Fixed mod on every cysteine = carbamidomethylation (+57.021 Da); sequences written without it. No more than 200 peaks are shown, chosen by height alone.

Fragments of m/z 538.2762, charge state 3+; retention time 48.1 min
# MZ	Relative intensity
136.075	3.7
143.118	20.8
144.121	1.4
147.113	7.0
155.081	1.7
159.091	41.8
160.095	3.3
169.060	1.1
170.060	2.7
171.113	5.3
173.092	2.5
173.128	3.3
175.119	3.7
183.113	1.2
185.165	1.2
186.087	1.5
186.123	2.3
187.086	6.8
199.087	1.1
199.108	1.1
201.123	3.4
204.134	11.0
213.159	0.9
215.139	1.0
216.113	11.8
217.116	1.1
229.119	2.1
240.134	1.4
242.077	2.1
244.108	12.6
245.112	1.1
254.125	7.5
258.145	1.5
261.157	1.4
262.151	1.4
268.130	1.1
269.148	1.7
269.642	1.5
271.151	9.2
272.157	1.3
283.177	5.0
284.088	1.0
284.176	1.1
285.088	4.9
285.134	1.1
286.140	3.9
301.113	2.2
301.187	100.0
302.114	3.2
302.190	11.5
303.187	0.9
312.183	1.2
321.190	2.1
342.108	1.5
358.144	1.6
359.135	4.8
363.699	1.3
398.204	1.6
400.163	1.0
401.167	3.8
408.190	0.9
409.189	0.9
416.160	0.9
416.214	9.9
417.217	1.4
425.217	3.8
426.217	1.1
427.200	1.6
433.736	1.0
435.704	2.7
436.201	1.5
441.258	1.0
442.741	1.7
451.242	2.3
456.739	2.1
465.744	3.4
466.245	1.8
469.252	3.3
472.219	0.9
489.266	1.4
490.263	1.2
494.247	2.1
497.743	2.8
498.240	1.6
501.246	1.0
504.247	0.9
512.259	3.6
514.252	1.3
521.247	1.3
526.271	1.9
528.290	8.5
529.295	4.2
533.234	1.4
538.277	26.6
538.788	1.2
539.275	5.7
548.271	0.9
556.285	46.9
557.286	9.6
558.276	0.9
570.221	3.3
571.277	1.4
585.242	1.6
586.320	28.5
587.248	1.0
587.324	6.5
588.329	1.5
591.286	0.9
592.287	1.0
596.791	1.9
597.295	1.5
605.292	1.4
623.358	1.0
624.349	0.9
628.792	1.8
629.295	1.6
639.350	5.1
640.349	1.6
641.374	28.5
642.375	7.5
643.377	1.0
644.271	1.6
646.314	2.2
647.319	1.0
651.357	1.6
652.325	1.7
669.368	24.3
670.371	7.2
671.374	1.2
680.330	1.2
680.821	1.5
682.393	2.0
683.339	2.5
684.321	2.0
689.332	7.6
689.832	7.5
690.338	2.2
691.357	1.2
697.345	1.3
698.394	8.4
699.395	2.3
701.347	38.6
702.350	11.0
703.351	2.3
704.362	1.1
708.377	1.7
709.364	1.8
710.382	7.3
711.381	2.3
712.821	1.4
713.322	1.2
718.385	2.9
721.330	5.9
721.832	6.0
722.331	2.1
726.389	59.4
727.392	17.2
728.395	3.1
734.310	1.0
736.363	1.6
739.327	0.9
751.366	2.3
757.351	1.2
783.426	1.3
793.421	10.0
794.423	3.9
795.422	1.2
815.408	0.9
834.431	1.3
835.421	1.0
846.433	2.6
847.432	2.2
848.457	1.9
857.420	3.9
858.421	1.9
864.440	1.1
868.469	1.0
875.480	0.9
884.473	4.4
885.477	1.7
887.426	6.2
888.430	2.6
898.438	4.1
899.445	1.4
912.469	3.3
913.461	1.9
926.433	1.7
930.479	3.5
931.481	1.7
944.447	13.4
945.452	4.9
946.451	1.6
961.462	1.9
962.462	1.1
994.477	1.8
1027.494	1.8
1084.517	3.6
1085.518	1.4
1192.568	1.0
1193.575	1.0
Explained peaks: [(147.113, "y1"), (155.081, "internal PG"), (159.091, "immonium W"), (160.095, "immonium W 13C"), (173.128, "internal SI-CO"), (183.113, "internal SI-H2O"), (186.123, "y2-H2O"), (199.108, "internal PT"), (201.123, "internal SI"), (204.134, "y2"), (216.113, "internal GW-CO"), (217.116, "internal GW-CO 13C"), (229.119, "internal LD"), (240.134, "internal SIG-H2O"), (244.108, "internal GW"), (245.112, "internal GW 13C"), (254.125, "b2-NH3"), (258.145, "internal SIG"), (268.130, "internal PTS-H2O"), (269.642, "b5-H2O^2"), (271.151, "b2"), (272.157, "b2 13C"), (283.177, "y3-H2O"), (286.140, "internal PTS"), (301.187, "y3"), (302.114, "internal WD"), (302.190, "y3 13C"), (359.135, "internal GWD"), (363.699, "b7^2"), (398.204, "y4-H2O"), (401.167, "internal DGLD"), (416.160, "internal GWDG"), (416.214, "y4"), (417.217, "y4 13C"), (435.704, "y8-NH3^2"), (441.258, "a4"), (451.242, "b4-H2O"), (456.739, "b8^2"), (469.252, "b4"), (472.219, "internal IGWD"), (514.252, "b9^2"), (528.290, "a5"), (529.295, "a5 13C"), (538.277, "precursor^3"), (556.285, "b5"), (557.286, "b5 13C"), (586.320, "y6"), (587.324, "y6 13C"), (588.329, "y6 13C2"), (641.374, "a6"), (642.375, "a6 13C"), (643.377, "a6 13C2"), (651.357, "b6-H2O"), (669.368, "b6"), (670.371, "b6 13C"), (671.374, "b6 13C2"), (683.339, "y7-H2O"), (684.321, "y7-NH3"), (698.394, "a7"), (699.395, "a7 13C"), (701.347, "y7"), (702.350, "y7 13C"), (703.351, "y7 13C2"), (708.377, "b7-H2O"), (709.364, "b7-NH3"), (726.389, "b7"), (727.392, "b7 13C"), (728.395, "b7 13C2"), (884.473, "a8"), (885.477, "a8 13C"), (887.426, "y8"), (888.430, "y8 13C"), (912.469, "b8"), (926.433, "y9-H2O"), (944.447, "y9"), (945.452, "y9 13C"), (946.451, "y9 13C2"), (1027.494, "b9"), (1084.517, "b10"), (1085.518, "b10 13C")]
Best candidate: NRPTSIGWDGLDPGK (0.99)
Mods: none
Chemical formula: C70H109N21O23
Calculated monoisotopic mass: 1611.8005 Da
Precursor error: +3.9 ppm
From protein: Phosphatidylethanolamine-binding protein 1 (PEBP1, A0A6J2BRS3)
Organism: Zalophus californianus
Likely co-fragmented peptide: GLGQDFHM[+15.9949]ATLYSR/3 at m/z 537.93, with b2 171.113, y1 175.119, y2 262.151, y3 425.217, y5 639.350, y6 710.382, y7 857.420, y8 994.477

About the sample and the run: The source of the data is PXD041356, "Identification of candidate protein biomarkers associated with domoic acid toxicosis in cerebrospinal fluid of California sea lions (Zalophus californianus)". The sample originates from Zalophus californianus. Proteomics of cerebrospinal fluid from stranded California sea lions to find candidate biomarkers of domoic acid toxicosis. Animals were grouped as acute toxicosis (n=8), chronic toxicosis (n=19) or no toxicosis (n=13), with 40 post-mortem CSF samples analysed label-free. The proteins were cleaved with trypsin. Data were collected on Orbitrap Fusion Lumos.